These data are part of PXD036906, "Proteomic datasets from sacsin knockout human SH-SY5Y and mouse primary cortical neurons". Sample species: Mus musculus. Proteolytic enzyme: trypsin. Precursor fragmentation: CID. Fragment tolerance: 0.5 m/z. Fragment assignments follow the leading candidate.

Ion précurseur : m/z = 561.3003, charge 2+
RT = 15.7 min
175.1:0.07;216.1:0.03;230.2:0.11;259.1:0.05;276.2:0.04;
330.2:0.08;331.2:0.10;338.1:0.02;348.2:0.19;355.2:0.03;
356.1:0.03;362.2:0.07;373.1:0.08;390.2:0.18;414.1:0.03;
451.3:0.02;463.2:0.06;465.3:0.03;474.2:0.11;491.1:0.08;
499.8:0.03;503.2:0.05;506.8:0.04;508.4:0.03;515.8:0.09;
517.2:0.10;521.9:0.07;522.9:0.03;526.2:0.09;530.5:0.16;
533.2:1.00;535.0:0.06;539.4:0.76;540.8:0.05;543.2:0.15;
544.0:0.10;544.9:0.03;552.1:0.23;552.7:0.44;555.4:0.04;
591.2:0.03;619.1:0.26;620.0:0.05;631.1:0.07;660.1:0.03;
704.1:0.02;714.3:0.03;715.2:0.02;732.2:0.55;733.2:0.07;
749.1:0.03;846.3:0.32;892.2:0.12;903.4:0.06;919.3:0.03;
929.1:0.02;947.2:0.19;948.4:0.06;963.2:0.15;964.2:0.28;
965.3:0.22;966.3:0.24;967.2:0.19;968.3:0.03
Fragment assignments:
491.1: b2
503.2: y4
552.1: p-H2O^2+
591.2: a3
619.1: b3
620.0: b3 iso1
631.1: y5
732.2: y6
733.2: y6 iso1
846.3: b5
919.3: a6
947.2: b6
948.4: b6 iso1
Rank 1: [+229.1629]-C[+57.0215]TQLNTR, 0.99
Molecular formula: C42[13C]4H81N14[15N]O15S | Precursor error: -0.1 ppm | Source protein: BRCA1-associated protein (Brap, Q99MP8) | Protein's organism: Mus musculus | Observed mass: 1120.586 Da